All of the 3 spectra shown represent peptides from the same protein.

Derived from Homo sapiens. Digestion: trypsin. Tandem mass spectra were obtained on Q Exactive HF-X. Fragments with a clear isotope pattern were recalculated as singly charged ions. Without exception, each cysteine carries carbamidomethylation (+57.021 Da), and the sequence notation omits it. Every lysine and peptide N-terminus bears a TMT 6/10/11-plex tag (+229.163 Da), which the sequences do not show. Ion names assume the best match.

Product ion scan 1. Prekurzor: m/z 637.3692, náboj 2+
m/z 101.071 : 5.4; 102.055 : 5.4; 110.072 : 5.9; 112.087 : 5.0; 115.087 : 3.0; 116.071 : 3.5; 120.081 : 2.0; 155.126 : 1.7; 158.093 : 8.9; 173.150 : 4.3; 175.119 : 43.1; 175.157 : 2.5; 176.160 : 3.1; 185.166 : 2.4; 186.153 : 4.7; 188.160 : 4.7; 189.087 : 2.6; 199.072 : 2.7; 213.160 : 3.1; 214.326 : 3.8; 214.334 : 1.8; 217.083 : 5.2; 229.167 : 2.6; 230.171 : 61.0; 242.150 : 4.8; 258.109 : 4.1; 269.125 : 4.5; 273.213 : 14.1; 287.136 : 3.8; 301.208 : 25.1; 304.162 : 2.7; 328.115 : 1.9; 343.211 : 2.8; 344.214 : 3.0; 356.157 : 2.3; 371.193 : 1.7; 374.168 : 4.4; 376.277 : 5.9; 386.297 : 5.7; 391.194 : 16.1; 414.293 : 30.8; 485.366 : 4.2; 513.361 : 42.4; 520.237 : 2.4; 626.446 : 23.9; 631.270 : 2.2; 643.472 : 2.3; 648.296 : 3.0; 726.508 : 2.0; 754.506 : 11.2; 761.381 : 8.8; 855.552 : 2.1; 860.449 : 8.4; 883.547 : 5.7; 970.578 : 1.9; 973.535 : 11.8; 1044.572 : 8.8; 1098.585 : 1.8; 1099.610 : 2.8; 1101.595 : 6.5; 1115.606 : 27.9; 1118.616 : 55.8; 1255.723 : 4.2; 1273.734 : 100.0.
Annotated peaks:
y1: 175.12
y2: 304.16
y3: 391.19
y4: 520.24
y5: 648.30
y6: 761.38
y7: 860.45
y8: 973.54
b1: 301.21
b2: 414.29
b3: 513.36
b4: 626.45
b5: 754.51
b6: 883.55
b7: 970.58
y1-NH3: 158.09
y2-NH3: 287.14
y3-NH3: 374.17
y5-NH3: 631.27
a1: 273.21
a2: 386.30
a3: 485.37
a5: 726.51
a6: 855.55
parent: 1273.73
int(LV-CO): 185.17
int(ES-CO): 189.09
int(ES-H2O): 199.07
int(LV): 213.16
int(ES): 217.08
int(IQ): 242.15
int(QE): 258.11
int(IQE): 371.19
imm Q: 101.07
imm E: 102.06
imm R-NH3: 112.09
cleaved tag: 230.17
Candidate sequences:
1) ALVIQESER (very high)

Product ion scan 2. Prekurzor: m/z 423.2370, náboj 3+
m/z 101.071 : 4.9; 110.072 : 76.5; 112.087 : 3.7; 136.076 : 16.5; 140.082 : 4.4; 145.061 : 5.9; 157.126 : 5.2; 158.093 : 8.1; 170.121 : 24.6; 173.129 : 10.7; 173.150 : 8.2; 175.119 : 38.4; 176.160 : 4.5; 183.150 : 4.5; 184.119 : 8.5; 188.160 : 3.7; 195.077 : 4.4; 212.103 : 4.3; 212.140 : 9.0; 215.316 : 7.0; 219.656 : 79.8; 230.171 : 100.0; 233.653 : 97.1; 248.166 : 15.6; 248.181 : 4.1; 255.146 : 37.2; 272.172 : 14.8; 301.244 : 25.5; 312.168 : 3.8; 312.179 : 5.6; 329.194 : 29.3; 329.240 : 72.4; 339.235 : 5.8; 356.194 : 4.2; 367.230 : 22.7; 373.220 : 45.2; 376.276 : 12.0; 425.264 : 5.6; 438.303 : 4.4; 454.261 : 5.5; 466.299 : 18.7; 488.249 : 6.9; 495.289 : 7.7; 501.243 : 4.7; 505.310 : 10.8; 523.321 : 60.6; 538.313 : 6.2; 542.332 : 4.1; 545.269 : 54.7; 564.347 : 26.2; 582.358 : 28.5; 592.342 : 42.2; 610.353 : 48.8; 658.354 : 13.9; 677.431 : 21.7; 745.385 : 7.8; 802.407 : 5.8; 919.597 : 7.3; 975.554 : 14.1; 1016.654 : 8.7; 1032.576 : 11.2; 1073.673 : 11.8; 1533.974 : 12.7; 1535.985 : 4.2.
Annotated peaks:
y1: 175.12
y2: 272.17
y3: 373.22
y4: 488.25
y5: 545.27
y6: 658.35
y7: 745.39
y8: 802.41
b1: 329.24
b2: 466.30
b2 2+: 233.65
b3: 523.32
b4: 610.35
y1-NH3: 158.09
y2-NH3: 255.15
y3-NH3: 356.19
b3-H2O: 505.31
b4-H2O: 592.34
a1: 301.24
a2: 438.30
a4: 582.36
int(GS): 145.06
imm H: 110.07
imm R-NH3: 112.09
cleaved tag: 230.17
Candidate sequences:
1) VHGSLGDTPR (very high)

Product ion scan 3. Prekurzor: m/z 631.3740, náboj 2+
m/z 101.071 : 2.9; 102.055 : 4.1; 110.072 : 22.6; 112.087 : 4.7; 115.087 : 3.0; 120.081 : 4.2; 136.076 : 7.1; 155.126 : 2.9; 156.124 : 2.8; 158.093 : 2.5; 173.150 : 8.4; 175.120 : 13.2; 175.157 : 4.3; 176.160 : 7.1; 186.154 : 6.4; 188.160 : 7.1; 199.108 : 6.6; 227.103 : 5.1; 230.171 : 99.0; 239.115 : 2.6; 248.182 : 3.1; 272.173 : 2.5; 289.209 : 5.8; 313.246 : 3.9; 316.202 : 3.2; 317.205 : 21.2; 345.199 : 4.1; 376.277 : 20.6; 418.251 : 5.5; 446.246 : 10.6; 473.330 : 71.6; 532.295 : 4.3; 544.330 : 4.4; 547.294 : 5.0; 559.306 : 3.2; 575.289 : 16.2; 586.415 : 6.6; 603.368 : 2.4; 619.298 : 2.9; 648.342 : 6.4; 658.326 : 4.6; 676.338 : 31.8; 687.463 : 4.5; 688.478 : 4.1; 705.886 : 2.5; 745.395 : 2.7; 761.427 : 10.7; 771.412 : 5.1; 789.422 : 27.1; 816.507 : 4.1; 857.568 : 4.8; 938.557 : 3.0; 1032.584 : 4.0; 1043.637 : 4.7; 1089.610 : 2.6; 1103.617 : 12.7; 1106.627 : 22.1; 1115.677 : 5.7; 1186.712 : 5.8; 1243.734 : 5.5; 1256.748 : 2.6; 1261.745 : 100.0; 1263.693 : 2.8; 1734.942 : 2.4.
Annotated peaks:
y1: 376.28
y2: 473.33
y3: 586.42
y4: 687.46
y5: 816.51
b1: 317.21
b2: 446.25
b3: 575.29
b4: 676.34
b5: 789.42
b4-H2O: 658.33
b5-H2O: 771.41
a1: 289.21
a2: 418.25
a3: 547.29
a4: 648.34
a5: 761.43
parent: 1261.75
imm E: 102.06
cleaved tag: 230.17
Candidate sequences:
1) SEETLPK (very high)

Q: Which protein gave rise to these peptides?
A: Histone-lysine N-methyltransferase EHMT2 (EHMT2, Q96KQ7).

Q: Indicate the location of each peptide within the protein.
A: VHGSLGDTPR (37-46), SEETLPK (47-53), ALVIQESER (635-643).

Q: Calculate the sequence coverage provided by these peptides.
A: Coverage = 26/1210 residues = 2%.